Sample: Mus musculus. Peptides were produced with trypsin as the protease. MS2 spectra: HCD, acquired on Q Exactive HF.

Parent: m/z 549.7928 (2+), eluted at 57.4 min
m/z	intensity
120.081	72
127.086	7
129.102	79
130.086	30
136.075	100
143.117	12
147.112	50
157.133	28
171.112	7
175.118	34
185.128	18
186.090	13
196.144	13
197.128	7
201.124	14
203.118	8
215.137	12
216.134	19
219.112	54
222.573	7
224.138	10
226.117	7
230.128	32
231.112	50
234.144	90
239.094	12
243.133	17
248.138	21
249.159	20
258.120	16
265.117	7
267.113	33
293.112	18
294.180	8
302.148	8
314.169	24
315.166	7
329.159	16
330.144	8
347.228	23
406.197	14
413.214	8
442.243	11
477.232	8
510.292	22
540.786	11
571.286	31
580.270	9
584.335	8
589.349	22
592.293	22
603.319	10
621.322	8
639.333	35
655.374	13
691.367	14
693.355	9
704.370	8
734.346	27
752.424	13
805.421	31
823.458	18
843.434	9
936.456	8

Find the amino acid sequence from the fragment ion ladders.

Precursor: m/z 549.7928; charge: 2+; neutral mass: 1097.571 Da.

y series, reading in from the C-terminus, initial value water plus a proton (19.018):
y1 147.112: +128.094 = K
y2 234.144: +87.032 = S
y3 347.228: +113.084 = L/I
y4 510.292: +163.064 = Y
y5 639.333: +129.041 = E
y6 752.424: +113.091 = L/I
y7 823.458: +71.034 = A
Last y ion to MH+: 275.12 = a gap that could be F + Q, or K + M(+15.99)

That gives [gap 275.12]ALEYLSK; these steps do not settle the rest. Mass does not tell L from I, so L stands for either.

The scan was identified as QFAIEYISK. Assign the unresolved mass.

275.12: QF, 275.127 by calculation
Total: 1097.576 Da calculated, 1097.571 Da from the precursor.

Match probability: 0.99
Labelled peaks:
ion	m/z
imm. Y	136.075
y2	234.144
y1-18	129.102
imm. F	120.081
int(FA)	219.112
y1	147.112
y5	639.333
b5-18	571.286
y1-17	130.086
int(AI-28)	157.133
b6-18	734.346
int(AIE)	314.169
y3	347.228
y4	510.292
a2	248.138
y2-18	216.134
y7	823.458
int(EY)	293.112
int(AI)	185.128
int(IE)	243.133
b3-18	329.159
b2-18	258.120
int(IS)	201.124
int(IEY)	406.197
y6	752.424
int(IE-28)	215.137
prec-18^2	540.786
b4-18	442.243
b3-17	330.144
int(AIEY)	477.232
y5-18	621.322
int(EY-28)	265.117